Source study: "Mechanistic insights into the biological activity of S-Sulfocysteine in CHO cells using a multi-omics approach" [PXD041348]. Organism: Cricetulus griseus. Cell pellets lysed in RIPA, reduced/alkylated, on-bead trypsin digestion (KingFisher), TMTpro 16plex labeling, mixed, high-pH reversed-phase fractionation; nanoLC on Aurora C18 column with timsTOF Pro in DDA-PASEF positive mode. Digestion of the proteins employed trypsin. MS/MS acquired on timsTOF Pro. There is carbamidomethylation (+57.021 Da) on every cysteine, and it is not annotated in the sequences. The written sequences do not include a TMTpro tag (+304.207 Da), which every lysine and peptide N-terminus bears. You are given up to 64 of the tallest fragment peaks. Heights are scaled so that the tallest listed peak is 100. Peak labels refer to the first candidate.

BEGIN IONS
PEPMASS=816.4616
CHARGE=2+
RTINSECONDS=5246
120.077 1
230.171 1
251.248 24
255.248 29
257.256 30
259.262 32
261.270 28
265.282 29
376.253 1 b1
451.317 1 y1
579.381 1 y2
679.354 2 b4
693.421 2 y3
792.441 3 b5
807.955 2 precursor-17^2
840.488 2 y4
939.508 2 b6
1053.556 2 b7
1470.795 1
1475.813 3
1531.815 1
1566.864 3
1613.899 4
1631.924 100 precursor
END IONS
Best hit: ASSELFNQK
Certainty: strong, 90%
Close rivals: n/a
Calculated monoisotopic mass: 1630.9176 Da; Share of listed intensity explained: 38%